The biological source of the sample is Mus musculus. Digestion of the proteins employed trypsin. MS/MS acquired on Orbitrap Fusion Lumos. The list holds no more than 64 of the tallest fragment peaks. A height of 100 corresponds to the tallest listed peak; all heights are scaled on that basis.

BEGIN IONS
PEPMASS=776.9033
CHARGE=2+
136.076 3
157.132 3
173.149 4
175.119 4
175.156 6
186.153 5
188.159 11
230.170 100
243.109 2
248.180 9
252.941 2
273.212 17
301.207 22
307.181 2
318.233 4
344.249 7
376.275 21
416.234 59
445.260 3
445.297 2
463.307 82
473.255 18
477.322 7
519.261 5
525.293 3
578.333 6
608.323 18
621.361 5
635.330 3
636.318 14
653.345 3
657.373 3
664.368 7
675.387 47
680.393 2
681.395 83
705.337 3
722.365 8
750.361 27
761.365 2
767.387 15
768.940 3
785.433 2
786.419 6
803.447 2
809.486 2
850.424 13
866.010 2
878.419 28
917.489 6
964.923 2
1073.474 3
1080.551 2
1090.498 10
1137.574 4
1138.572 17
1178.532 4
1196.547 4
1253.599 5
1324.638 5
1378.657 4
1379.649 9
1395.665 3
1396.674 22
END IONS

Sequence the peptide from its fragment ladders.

Precursor (2+) at m/z 776.9033: neutral mass 1551.792 Da.

Start at 19.018 (water plus a proton) and follow the y series from the C-terminus:
y1 376.275: +357.257 = K(+229.16)
y2 463.307: +87.032 = S
y3 578.333: +115.026 = D
y4 675.387: +97.054 = P
y5 803.447: +128.060 = Q
y6 917.489: +114.042 = N
y7 1080.551: +163.062 = Y
y8 1137.574: +57.023 = G
From the last y ion up to MH+: 415.23 = a gap that fits W, or A + D, or E + G, after taking off the terminal +229.16 (order open)

In the b series, reading runs from the N-terminus and begins at a proton (1.007):
b1 301.207: +300.200 = A with the terminal +229.16
b2 416.234: +115.027 = D
b3 473.255: +57.021 = G
b4 636.318: +163.063 = Y
b5 750.361: +114.043 = N
b6 878.419: +128.058 = Q
b8 1090.498: +212.079 = a gap that fits D + P (order open)
From the last b ion to the whole peptide (MH+, less water): 444.29 = a gap that fits K(+229.16) + S (order open)

The matched sequence, (+229.16)-ADGYNQPDSK(+229.16), has a theoretical mass of 1551.793 Da.

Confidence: 0.99
Annotation: intact tag 230.170, y2 463.307, b2 416.234, y4 675.387, b6 878.419, b5 750.361, b1 301.207, y1 376.275, a4 608.323, b3 473.255, a1 273.212, b4 636.318, a6 850.424, b8 1090.498, a5 722.365, y6 917.489, y3 578.333, y5-NH3 786.419, y8 1137.574, b8-NH3 1073.474, immonium Y 136.076, y4-H2O 657.373, a3 445.260, int NQ 243.109, y7 1080.551, y5 803.447, y2-H2O 445.297, y5-H2O 785.433